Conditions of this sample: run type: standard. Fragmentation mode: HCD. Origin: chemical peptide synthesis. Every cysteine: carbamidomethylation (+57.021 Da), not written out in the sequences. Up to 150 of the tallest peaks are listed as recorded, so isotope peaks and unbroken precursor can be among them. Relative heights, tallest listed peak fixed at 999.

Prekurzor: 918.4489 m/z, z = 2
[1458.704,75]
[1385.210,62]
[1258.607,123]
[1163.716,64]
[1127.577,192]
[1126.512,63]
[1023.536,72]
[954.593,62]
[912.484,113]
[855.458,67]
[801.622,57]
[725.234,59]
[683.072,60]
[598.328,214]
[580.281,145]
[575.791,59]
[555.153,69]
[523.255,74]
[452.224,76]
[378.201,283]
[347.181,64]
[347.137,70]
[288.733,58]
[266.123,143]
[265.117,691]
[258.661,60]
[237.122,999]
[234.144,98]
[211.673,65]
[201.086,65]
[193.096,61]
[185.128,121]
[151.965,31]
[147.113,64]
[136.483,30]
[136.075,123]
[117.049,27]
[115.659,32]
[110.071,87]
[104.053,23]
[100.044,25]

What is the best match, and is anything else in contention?
TYLAEMSQGSGLHQVSK
Confidence: firm

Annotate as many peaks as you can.
y1: 147.113
y2: 234.144
y5: 598.328
y8: 855.458
y9: 912.484
y11: 1127.577
y12: 1258.607
y14: 1458.704
b2: 265.117
b3: 378.201
a2: 237.122
int(LA): 185.128
int(AE): 201.086
int(HQ): 266.123
int(MSQ): 347.137
int(HQVS): 452.224
imm. M: 104.053
imm. H: 110.071
imm. Y: 136.075

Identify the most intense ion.
Identity of m/z 237.122: a2 - the first 2 residues (TY), charge 1+, minus CO.